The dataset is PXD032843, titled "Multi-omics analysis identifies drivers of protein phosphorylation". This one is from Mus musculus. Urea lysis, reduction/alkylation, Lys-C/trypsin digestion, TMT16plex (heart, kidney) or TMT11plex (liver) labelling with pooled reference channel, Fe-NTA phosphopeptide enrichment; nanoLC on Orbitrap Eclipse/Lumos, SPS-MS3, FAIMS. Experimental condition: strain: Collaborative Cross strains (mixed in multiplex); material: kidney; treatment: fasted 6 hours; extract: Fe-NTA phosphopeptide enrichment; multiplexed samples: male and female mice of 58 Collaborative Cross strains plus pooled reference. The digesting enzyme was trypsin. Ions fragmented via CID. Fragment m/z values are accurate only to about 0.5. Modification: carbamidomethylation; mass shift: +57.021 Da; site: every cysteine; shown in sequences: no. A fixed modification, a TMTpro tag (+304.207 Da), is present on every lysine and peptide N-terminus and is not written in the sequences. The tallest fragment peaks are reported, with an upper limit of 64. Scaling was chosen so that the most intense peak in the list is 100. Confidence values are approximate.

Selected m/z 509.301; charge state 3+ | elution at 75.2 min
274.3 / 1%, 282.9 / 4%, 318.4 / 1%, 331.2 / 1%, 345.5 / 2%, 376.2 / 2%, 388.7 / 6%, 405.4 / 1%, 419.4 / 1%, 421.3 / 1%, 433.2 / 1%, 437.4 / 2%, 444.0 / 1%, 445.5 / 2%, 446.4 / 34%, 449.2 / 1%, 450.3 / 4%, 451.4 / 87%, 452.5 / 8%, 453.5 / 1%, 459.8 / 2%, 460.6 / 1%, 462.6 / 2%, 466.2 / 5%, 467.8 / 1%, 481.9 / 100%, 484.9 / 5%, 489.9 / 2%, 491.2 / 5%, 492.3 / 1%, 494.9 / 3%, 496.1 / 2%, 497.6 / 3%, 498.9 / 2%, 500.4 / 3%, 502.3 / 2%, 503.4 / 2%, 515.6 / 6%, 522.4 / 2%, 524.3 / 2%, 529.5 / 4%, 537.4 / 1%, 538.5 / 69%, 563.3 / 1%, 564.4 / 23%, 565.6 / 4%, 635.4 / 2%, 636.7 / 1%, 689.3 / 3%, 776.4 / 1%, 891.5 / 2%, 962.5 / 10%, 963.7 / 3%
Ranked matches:
- MTPEQALK: 0.98
Molecular formula: C55[13C]14H118N12[15N]4O19S
Monoisotopic mass: 1524.8831 Da
Explained intensity: 80%
Backbone bonds with an ion: 3 of 7
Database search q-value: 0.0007
Source protein: Dual specificity tyrosine-phosphorylation-regulated kinase 4 (Dyrk4, Q8BI55)
Position in protein: 504-511
Neutral mass: 1524.881 Da
Residues the ladder does not order: M1-Q5
Annotated peaks: y_2(2+) 282.9, b_5-H2O(2+) 437.4, b_5(2+) 446.4, y_1 451.4, y_1 iso1 452.5, b_6(2+) 481.9, b_7-H2O(2+) 529.5, b_7(2+) 538.5, y_2 564.4, y_2 iso1 565.6, y_3 635.4, b_6 962.5, b_6 iso1 963.7